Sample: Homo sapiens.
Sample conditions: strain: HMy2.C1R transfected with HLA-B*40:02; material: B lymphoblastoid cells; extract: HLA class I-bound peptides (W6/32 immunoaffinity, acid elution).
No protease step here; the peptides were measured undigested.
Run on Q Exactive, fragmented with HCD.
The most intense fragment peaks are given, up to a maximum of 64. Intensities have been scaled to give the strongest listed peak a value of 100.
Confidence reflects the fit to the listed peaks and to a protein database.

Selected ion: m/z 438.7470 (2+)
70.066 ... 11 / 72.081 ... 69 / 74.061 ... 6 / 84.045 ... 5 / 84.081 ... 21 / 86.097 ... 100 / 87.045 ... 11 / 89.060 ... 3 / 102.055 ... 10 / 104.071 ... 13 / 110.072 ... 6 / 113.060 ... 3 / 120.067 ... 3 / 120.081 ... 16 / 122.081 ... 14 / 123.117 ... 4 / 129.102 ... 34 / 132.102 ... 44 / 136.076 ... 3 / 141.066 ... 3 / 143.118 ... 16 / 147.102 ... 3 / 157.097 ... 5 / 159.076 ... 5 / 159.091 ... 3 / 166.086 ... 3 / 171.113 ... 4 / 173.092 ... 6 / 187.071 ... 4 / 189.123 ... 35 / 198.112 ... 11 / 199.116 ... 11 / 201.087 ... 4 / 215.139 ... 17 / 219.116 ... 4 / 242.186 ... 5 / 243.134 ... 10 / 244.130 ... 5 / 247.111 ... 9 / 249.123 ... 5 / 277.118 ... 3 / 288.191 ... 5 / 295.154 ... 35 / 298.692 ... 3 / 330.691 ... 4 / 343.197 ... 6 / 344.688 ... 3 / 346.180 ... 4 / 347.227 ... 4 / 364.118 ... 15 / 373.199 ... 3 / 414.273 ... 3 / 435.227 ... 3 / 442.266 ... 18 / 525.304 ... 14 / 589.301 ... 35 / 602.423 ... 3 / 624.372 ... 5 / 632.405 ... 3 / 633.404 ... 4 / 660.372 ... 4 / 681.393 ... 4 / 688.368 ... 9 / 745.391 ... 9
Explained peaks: 132.102 (y1), 189.123 (y2), 288.191 (y3), 435.227 (y4), 244.130 (b2), 343.197 (b3), 442.266 (b4), 589.301 (b5), 295.154 (b5++), 688.368 (b6), 344.688 (b6++), 745.391 (b7), 373.199 (b7++), 171.113 (y2-H2O), 525.304 (b5-CH4SO), 624.372 (b6-CH4SO), 681.393 (b7-CH4SO), 414.273 (a4), 660.372 (a6), 129.102 (internal VG-CO), 157.097 (internal VG), 219.116 (internal VM(ox)-CO), 247.111 (internal VM(ox)), 346.180 (internal VVM(ox)), 72.081 (imm V), 84.081 (imm K-NH3), 86.097 (imm L/I)
First choice: KDVVM(ox)VGL
Confidence: almost certain
PTMs: oxidation on M5
Elemental formula: C38H69N9O12S
Calculated mass: 875.4786 Da
Matched intensity: 66%
Bond coverage: 6 of 7
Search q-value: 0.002
Measured neutral mass: 875.479 Da
Order taken from the database: K1-D2